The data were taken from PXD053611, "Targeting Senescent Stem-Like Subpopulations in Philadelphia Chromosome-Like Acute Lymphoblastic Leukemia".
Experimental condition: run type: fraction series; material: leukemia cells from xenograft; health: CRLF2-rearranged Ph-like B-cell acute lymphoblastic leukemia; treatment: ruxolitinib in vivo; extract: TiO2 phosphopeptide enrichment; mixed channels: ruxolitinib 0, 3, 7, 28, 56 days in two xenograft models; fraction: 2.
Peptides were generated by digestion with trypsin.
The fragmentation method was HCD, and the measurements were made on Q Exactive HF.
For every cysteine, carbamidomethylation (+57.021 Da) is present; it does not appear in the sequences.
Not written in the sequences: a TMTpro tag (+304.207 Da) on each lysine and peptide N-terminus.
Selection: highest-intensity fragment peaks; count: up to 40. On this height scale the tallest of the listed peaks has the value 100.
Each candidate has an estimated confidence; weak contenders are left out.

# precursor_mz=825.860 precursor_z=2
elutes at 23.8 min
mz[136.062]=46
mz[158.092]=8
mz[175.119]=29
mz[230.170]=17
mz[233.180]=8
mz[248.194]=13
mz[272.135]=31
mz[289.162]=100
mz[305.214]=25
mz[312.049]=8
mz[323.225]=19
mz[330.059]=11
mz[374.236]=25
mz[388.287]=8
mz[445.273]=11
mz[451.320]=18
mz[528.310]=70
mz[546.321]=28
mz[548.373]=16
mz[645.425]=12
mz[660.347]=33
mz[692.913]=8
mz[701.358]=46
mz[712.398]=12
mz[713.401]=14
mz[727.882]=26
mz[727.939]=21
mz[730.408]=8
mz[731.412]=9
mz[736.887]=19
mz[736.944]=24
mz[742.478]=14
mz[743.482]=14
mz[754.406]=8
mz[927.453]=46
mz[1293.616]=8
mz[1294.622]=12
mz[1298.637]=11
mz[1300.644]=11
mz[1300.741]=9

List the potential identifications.
S(ph)AT(ph)PEPVTDNR - confident, 99%

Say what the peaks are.
y1-NH3 = 158.092 | y1 = 175.119 | y2-NH3 = 272.135 | y2 = 289.162 | cleaved tag = 305.214 | b2-H3PO4 = 445.273 | y6 = 701.358 | y8 = 927.453

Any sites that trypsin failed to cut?
It has none.

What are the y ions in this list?
y1, y2, y6 and y8.